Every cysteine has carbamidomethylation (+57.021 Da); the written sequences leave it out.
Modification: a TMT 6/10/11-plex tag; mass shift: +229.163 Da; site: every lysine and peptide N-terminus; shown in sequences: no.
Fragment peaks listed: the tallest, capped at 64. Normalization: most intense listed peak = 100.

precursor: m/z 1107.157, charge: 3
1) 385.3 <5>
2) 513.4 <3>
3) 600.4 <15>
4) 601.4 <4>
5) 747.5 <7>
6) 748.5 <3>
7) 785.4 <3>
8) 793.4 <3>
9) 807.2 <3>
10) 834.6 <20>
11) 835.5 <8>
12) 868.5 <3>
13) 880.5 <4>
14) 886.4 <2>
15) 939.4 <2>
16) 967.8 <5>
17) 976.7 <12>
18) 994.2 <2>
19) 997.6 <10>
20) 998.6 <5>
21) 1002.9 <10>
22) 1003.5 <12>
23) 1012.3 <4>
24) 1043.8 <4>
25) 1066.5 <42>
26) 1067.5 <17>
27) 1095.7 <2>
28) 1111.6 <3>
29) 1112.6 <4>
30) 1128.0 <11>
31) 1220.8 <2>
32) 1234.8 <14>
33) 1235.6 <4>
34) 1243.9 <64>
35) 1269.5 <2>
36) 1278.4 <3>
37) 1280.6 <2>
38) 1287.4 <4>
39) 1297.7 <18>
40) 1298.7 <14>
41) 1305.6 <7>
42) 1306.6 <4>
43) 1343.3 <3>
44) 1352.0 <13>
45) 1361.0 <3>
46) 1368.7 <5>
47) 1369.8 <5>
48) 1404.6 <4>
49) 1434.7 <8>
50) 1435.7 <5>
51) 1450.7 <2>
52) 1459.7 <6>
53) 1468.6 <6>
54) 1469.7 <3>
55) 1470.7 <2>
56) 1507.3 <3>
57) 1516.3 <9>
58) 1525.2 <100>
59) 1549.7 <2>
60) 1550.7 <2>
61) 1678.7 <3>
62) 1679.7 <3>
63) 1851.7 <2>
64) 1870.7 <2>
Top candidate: AM(ox)EDTSGEPAAEDEGDTAWNYSFSQLPR - secure, 99%
PTMs: oxidation on M2
Monoisotopic mass: 3318.4462 Da
Cleavages seen: 18 of 27
Source protein: Telomerase Cajal body protein 1 (WRAP53, Q9BUR4)
Residues the ladder does not order: A1-T5, G7-E8, P9-A10, D16-T17, L26-R28
Labelled peaks:
y3: 385.3
y4: 513.4
y5: 600.4
y5 M+1: 601.4
y6: 747.5
y6 M+1: 748.5
b5: 793.4
y7: 834.6
y7 M+1: 835.5
b15^2: 868.5
b6: 880.5
b17^2: 976.7
y8: 997.6
y8 M+1: 998.6
b18-H2O^2: 1002.9
y18^2: 1043.8
b8: 1066.5
b8 M+1: 1067.5
y9: 1111.6
y20^2: 1128.0
b21-H2O^2 or b10: 1234.8
b21^2: 1243.9
y10-NH3: 1280.6
y10: 1297.7
y10 M+1: 1298.7
b11: 1305.6
b11 M+1: 1306.6
b23-H2O^2: 1352.0
y11: 1368.7
y11 M+1: 1369.8
b12: 1434.7
b12 M+1: 1435.7
b13: 1549.7
b13 M+1: 1550.7
b14: 1678.7
b14 M+1: 1679.7

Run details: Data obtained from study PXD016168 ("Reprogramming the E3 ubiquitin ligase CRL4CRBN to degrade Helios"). Biological source: Homo sapiens. Sample conditions: run type: fraction series; strain: Jurkat; material: cells; health: T-cell acute lymphoblastic leukemia cell line; time: 4 hours; tmt channels: vehicle (DMSO) x3, ALV1 1 µM, ALV2 1 µM; fraction: 8. Protease: trypsin. Instrument used: Orbitrap Fusion Lumos. Fragmentation used: CID. MS2 resolution: low (0.5 m/z tolerance).